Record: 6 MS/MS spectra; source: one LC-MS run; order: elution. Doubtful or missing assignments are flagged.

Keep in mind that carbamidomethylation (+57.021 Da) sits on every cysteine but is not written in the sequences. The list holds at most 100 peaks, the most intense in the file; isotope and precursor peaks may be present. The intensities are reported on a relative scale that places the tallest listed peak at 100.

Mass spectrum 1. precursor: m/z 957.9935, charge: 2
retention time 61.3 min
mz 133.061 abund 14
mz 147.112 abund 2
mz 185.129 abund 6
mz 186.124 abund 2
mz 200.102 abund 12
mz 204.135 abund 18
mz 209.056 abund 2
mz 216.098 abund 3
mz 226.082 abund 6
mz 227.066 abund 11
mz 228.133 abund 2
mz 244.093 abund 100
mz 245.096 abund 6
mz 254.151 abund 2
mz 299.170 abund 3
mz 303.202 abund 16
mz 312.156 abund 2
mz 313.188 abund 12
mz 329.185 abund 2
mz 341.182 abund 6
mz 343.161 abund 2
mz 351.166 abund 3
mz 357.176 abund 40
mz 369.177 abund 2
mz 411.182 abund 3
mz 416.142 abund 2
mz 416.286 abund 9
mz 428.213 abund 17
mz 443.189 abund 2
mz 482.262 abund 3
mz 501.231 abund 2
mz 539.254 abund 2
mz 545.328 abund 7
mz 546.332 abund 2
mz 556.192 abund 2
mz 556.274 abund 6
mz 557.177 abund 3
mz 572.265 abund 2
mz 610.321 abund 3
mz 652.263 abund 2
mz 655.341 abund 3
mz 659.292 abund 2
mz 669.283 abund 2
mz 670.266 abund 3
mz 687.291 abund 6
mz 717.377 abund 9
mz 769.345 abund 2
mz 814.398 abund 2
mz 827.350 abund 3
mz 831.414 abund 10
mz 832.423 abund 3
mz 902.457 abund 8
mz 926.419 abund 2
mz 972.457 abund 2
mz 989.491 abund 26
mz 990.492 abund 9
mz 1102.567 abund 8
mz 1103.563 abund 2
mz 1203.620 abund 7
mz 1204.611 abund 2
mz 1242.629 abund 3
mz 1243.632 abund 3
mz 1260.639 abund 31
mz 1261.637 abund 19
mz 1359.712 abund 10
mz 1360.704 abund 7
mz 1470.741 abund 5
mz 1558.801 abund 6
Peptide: DQIAQVGTISANGDE[Methyl]VVGK
Certainty: 50%
Labelled peaks: 147.112 -> y1; 204.135 -> y2; 303.202 -> y3; 545.328 -> y5; 717.377 -> y7; 831.414 -> y8; 902.457 -> y9; 989.491 -> y10; 1102.567 -> y11; 1203.620 -> y12; 1260.639 -> y13; 1359.712 -> y14; 1558.801 -> y16; 244.093 -> b2; 357.176 -> b3; 428.213 -> b4; 556.274 -> b5; 655.341 -> b6; 186.124 -> y2-H2O; 814.398 -> y8-NH3; 972.457 -> y10-NH3; 1242.629 -> y13-H2O; 1470.741 -> y15-NH3; 226.082 -> b2-H2O; 227.066 -> b2-NH3; 411.182 -> b4-NH3; 216.098 -> a2; 329.185 -> a3; 185.129 -> internal-IA; 200.102 -> internal-AQ; 228.133 -> internal-QV; 299.170 -> internal-AQV; 313.188 -> internal-QIA; 245.096 -> b2 M+1; 546.332 -> y5 M+1; 832.423 -> y8 M+1; 990.492 -> y10 M+1; 1103.563 -> y11 M+1; 1243.632 -> y13-H2O M+1; 1261.637 -> y13 M+1; 1360.704 -> y14 M+1

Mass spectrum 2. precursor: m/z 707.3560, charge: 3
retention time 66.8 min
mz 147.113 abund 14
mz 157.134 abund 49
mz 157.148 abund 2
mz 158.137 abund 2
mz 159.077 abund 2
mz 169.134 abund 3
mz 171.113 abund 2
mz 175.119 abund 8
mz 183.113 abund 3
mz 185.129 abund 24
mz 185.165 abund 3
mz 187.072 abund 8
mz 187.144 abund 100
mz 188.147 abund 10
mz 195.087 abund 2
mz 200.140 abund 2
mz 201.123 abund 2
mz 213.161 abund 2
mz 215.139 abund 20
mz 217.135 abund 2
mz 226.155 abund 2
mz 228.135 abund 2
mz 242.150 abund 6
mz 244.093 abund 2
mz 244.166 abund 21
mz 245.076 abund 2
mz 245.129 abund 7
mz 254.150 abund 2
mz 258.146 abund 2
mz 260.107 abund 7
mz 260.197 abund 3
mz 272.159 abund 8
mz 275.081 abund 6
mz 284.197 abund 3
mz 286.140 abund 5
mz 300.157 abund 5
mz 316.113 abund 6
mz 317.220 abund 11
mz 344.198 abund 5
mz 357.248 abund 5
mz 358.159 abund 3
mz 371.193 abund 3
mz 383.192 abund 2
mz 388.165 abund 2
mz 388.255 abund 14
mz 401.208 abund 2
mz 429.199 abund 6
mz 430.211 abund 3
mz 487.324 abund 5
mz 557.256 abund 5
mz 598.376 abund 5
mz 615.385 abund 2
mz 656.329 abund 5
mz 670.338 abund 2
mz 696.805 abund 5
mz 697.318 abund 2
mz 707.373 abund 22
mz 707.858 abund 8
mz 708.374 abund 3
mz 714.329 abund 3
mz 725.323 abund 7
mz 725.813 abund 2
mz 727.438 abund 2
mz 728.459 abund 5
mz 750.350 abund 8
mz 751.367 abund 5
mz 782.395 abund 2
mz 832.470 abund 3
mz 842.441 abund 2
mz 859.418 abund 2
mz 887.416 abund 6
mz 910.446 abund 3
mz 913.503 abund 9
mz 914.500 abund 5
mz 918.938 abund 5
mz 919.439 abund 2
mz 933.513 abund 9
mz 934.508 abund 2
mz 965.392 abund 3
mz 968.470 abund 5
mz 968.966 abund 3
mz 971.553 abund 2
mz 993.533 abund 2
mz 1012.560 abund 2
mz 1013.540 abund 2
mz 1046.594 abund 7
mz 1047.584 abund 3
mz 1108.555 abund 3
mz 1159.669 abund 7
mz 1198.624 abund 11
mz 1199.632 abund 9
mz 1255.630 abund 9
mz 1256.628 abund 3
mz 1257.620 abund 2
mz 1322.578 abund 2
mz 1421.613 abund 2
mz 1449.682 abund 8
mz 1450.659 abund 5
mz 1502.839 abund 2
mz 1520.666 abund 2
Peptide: AIVCNIGHFDNEIQVAGLK + a sodium ion in place of a proton (+21.982 Da) (site open)
Certainty: 90%
Labelled peaks: 147.113 -> y1; 260.197 -> y2; 317.220 -> y3; 388.255 -> y4; 487.324 -> y5; 244.166 -> y5²⁺; 615.385 -> y6; 728.459 -> y7; 993.533 -> y9; 1108.555 -> y10; 1255.630 -> y11; 918.938 -> y16²⁺; 968.470 -> y17²⁺; 185.129 -> b2; 284.197 -> b3; 696.805 -> b12²⁺; 157.134 -> a2; 228.135 -> internal-VAG; 242.150 -> internal-AGL; 388.165 -> internal-CNI; 158.137 -> a2 M+1; 919.439 -> y16²⁺ M+1; 968.966 -> y17²⁺ M+1; 1256.628 -> y11 M+1

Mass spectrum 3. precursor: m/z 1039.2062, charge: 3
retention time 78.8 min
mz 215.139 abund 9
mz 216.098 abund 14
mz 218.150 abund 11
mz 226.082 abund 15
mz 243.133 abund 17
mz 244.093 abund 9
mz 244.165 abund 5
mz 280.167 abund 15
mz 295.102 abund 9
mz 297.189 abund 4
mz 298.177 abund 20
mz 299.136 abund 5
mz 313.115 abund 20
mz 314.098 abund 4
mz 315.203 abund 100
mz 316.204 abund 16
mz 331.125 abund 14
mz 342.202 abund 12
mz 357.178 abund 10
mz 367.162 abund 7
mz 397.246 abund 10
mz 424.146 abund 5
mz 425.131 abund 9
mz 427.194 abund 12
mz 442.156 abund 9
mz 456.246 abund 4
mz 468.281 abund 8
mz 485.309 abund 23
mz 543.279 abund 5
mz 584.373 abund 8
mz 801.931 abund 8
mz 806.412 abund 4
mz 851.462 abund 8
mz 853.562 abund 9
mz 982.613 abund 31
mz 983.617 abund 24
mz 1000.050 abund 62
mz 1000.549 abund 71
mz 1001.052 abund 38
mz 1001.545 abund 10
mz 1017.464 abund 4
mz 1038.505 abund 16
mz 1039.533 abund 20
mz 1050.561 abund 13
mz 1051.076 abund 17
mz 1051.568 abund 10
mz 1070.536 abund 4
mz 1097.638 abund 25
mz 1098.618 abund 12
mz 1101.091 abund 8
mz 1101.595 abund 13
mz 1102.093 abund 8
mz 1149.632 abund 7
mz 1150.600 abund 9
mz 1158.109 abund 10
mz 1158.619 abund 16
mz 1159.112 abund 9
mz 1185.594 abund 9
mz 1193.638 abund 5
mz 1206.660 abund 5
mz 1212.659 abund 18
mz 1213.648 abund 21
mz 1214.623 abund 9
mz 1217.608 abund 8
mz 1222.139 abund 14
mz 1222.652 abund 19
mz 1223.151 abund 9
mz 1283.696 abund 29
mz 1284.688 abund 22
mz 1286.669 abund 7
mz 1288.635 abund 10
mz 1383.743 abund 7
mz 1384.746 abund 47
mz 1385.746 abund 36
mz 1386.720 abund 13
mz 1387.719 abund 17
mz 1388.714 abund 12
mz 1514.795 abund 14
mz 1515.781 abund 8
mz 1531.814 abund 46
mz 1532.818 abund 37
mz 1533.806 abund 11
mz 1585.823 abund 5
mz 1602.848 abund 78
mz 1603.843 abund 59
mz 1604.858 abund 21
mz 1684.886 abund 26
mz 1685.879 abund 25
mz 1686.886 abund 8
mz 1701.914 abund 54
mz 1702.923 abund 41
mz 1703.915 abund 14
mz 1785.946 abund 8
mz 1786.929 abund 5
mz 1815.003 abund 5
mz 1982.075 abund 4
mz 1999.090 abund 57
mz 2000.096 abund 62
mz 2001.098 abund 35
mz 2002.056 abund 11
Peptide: VLENSEGANTTPSIVAFTADDERLVGLPAK isolated at M+1
Certainty: 99%
Calculated monoisotopic mass: 3113.5881 Da
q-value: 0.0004
From protein: Chaperone protein DnaK (dnaK, A0A1I7NT71)
Labelled peaks: 218.150 -> y2; 315.203 -> y3; 485.309 -> y5; 584.373 -> y6; 853.562 -> y8; 982.613 -> y9; 1097.638 -> y10; 1212.659 -> y11; 1283.696 -> y12; 1384.746 -> y13; 1531.814 -> y14; 1602.848 -> y15; 801.931 -> y15²⁺; 1701.914 -> y16; 851.462 -> y16²⁺; 1815.003 -> y17; 1999.090 -> y19; 1000.050 -> y19²⁺; 1050.561 -> y20²⁺; 1101.091 -> y21²⁺; 1158.109 -> y22²⁺; 1193.638 -> y23²⁺; 1222.139 -> y24²⁺; 1286.669 -> y25²⁺; 342.202 -> b3; 456.246 -> b4; 543.279 -> b5; 298.177 -> y3-NH3; 468.281 -> y5-NH3; 1514.795 -> y14-NH3; 1585.823 -> y15-NH3; 1684.886 -> y16-NH3; 1982.075 -> y19-NH3; 215.139 -> internal-LE-CO; 216.098 -> internal-NT; 226.082 -> internal-EN-H2O; 243.133 -> internal-LE; 244.093 -> internal-EN; 313.115 -> internal-ENS-H2O; 331.125 -> internal-ENS; 357.178 -> internal-LEN; 397.246 -> internal-PSIV; 316.204 -> y3 M+1; 983.617 -> y9 M+1; 1000.549 -> y19²⁺ M+1; 1001.052 -> y19²⁺ M+2; 1001.545 -> y19²⁺ M+3; 1101.595 -> y21²⁺ M+1; 1102.093 -> y21²⁺ M+2; 1158.619 -> y22²⁺ M+1; 1159.112 -> y22²⁺ M+2; 1385.746 -> y13 M+1; 1532.818 -> y14 M+1; 1603.843 -> y15 M+1; 1604.858 -> y15 M+2; 1685.879 -> y16-NH3 M+1; 1686.886 -> y16-NH3 M+2; 1702.923 -> y16 M+1; 1703.915 -> y16 M+2; 2000.096 -> y19 M+1; 2001.098 -> y19 M+2

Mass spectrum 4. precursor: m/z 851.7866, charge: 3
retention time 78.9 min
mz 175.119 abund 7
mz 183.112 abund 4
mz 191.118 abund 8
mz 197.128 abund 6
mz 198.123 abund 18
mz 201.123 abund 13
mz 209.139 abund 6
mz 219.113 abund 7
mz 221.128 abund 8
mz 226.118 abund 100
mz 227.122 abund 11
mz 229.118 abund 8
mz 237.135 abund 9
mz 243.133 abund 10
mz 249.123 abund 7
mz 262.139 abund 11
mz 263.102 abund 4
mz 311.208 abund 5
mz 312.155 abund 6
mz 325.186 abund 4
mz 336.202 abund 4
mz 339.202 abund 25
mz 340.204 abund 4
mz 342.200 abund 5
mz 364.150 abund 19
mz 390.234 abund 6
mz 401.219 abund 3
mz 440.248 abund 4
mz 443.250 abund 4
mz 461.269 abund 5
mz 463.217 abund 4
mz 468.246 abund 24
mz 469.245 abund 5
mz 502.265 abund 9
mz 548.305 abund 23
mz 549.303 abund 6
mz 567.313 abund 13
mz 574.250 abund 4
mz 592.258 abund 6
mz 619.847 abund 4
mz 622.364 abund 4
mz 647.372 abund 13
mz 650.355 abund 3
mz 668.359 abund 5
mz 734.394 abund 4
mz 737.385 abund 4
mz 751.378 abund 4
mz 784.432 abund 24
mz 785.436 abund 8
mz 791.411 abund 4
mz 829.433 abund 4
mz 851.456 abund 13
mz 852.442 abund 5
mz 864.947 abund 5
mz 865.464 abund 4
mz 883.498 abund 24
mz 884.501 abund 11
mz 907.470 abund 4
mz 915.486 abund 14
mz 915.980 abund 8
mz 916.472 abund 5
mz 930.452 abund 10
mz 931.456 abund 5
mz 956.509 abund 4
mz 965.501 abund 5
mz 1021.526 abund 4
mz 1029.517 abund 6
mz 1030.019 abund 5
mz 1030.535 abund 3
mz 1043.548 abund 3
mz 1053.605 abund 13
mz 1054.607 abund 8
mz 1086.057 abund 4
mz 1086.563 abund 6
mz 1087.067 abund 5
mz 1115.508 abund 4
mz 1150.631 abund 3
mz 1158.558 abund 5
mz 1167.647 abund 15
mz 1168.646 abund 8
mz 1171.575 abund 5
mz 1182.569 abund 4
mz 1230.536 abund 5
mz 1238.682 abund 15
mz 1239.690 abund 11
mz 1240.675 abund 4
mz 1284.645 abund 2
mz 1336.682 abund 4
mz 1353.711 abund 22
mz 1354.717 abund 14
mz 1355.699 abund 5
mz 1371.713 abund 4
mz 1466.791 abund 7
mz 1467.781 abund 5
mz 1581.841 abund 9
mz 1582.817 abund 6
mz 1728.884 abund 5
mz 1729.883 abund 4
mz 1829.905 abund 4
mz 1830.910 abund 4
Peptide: GVPQIEVTFDIDANGIVHVSAKDK isolated at M+1
Certainty: 98%
Calculated monoisotopic mass: 2551.3282 Da
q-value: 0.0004
Labelled peaks: 262.139 -> y2; 390.234 -> y3; 461.269 -> y4; 548.305 -> y5; 647.372 -> y6; 784.432 -> y7; 883.498 -> y8; 1053.605 -> y10; 1167.647 -> y11; 1238.682 -> y12; 619.847 -> y12²⁺; 1353.711 -> y13; 1466.791 -> y14; 1581.841 -> y15; 791.411 -> y15²⁺; 1728.884 -> y16; 864.947 -> y16²⁺; 915.486 -> y17²⁺; 1029.517 -> y19²⁺; 1086.057 -> y20²⁺; 1150.631 -> y11-NH3; 1336.682 -> y13-NH3; 668.359 -> y13-H2O²⁺; 325.186 -> internal-VPQ; 336.202 -> internal-VHV; 339.202 -> internal-PQI; 342.200 -> internal-IEV; 364.150 -> internal-TFD; 443.250 -> internal-IEVT; 463.217 -> internal-VTFD; 468.246 -> internal-PQIE; 567.313 -> internal-PQIEV; 340.204 -> internal-PQI M+1; 469.245 -> internal-PQIE M+1; 785.436 -> y7 M+1; 884.501 -> y8 M+1; 915.980 -> y17²⁺ M+1; 1030.019 -> y19²⁺ M+1; 1054.607 -> y10 M+1; 1086.563 -> y20²⁺ M+1; 1087.067 -> y20²⁺ M+2; 1168.646 -> y11 M+1; 1239.690 -> y12 M+1; 1354.717 -> y13 M+1; 1729.883 -> y16 M+1

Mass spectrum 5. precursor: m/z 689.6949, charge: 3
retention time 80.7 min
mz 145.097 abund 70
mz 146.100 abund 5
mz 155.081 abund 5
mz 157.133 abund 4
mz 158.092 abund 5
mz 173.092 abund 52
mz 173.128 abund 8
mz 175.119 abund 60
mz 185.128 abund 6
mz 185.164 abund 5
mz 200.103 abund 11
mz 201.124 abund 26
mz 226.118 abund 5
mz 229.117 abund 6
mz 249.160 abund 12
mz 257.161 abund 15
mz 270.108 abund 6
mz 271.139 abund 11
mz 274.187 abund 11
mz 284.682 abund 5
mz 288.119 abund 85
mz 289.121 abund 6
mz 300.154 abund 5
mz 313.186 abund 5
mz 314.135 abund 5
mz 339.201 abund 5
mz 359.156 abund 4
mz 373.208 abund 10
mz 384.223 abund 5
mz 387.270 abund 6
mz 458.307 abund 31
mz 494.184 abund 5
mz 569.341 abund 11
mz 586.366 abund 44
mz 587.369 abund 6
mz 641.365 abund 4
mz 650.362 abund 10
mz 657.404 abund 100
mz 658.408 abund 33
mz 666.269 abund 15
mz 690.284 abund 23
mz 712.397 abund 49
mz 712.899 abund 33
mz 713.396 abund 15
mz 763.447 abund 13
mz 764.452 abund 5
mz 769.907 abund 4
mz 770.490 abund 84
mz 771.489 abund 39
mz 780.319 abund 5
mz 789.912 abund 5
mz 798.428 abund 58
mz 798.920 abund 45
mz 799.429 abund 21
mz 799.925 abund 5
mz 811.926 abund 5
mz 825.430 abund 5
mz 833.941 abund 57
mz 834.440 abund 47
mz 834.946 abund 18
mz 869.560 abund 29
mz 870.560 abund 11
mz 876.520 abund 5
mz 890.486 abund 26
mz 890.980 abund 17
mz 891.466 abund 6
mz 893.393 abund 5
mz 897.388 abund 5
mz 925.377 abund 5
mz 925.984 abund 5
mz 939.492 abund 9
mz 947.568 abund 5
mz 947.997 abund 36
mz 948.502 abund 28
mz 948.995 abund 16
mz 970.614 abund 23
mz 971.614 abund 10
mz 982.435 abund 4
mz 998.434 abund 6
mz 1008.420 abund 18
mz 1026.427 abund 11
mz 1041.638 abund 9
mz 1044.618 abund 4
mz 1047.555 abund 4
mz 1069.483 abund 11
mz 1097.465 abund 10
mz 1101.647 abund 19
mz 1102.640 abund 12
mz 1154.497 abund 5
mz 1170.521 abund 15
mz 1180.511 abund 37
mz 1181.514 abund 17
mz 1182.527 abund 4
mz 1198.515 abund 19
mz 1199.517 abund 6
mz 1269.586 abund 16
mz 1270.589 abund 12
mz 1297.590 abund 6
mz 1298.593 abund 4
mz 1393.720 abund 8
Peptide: TADLAGDGTTTATVLAQAIVR, carrying a sodium ion in place of a proton (+21.982 Da) at an undetermined site
Certainty: 90%
Labelled peaks: 175.119 -> y1; 274.187 -> y2; 387.270 -> y3; 458.307 -> y4; 586.366 -> y5; 657.404 -> y6; 770.490 -> y7; 869.560 -> y8; 970.614 -> y9; 1041.638 -> y10; 769.907 -> y15²⁺; 798.428 -> y16²⁺; 833.941 -> y17²⁺; 890.486 -> y18²⁺; 947.997 -> y19²⁺; 173.092 -> b2; 288.119 -> b3; 666.269 -> b7; 925.377 -> b10; 1026.427 -> b11; 1097.465 -> b12; 1198.515 -> b13; 1297.590 -> b14; 158.092 -> y1-NH3; 257.161 -> y2-NH3; 569.341 -> y5-NH3; 789.912 -> y16-NH3²⁺; 825.430 -> y17-NH3²⁺; 939.492 -> y19-NH3²⁺; 155.081 -> b2-H2O; 270.108 -> b3-H2O; 1008.420 -> b11-H2O; 1180.511 -> b13-H2O; 145.097 -> a2; 897.388 -> a10; 998.434 -> a11; 1069.483 -> a12; 1170.521 -> a13; 1269.586 -> a14; 157.133 -> internal-LA-CO; 173.128 -> internal-TV-CO; 185.128 -> internal-LA; 200.103 -> internal-AQ; 201.124 -> internal-TV; 229.117 -> internal-DL; 271.139 -> internal-AQA; 300.154 -> internal-ADL; 313.186 -> internal-LAQ; 373.208 -> internal-TATV; 384.223 -> internal-LAQA; 146.100 -> a2 M+1; 289.121 -> b3 M+1; 587.369 -> y5 M+1; 658.408 -> y6 M+1; 771.489 -> y7 M+1; 834.440 -> y17²⁺ M+1; 834.946 -> y17²⁺ M+2; 870.560 -> y8 M+1; 948.502 -> y19²⁺ M+1; 971.614 -> y9 M+1; 1181.514 -> b13-H2O M+1; 1182.527 -> b13-H2O M+2; 1199.517 -> b13 M+1; 1270.589 -> a14 M+1; 1298.593 -> b14 M+1

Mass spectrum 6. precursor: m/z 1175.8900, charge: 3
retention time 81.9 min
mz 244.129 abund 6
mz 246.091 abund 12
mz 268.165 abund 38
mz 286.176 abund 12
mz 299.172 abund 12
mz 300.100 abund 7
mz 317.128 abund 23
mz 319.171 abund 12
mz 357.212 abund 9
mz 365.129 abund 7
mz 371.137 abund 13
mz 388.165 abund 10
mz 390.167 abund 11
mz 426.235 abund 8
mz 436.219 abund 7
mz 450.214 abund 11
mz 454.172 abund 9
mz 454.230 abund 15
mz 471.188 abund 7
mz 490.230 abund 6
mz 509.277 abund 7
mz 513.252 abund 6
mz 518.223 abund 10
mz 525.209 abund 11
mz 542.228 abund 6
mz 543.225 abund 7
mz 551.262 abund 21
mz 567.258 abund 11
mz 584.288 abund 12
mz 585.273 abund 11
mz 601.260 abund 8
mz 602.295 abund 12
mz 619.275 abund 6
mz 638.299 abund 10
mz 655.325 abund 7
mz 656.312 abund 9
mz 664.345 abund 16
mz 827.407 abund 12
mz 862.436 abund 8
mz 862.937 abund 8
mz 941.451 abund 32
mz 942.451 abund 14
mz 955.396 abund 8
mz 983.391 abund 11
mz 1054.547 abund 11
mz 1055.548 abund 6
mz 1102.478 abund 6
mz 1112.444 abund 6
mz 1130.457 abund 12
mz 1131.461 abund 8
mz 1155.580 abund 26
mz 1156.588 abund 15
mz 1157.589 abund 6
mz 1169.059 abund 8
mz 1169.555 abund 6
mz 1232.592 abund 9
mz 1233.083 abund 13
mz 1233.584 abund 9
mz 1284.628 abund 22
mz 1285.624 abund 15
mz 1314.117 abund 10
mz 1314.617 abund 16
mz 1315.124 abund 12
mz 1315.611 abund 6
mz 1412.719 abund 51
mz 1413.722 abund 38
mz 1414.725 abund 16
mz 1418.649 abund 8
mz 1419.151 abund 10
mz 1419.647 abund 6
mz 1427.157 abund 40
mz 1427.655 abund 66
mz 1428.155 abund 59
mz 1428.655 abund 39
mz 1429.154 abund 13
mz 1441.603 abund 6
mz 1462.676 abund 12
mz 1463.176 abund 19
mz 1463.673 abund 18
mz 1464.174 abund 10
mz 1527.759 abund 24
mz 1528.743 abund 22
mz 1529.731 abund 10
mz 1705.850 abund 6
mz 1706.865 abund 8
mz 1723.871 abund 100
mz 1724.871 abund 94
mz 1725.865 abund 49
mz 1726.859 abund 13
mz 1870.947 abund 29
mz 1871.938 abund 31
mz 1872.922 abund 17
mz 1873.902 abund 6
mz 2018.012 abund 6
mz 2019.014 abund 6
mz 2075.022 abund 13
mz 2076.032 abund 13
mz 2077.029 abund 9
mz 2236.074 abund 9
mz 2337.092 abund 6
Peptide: not identified

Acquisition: This one is from Hyphomicrobium sp. MC8b. Conditions of this sample: strain: MC8b; material: cells; medium: mineral minimal medium; time: exponential phase; genome: PRJEB40967. Proteolysis was carried out with trypsin. Measurements were performed with Q Exactive HF as the instrument.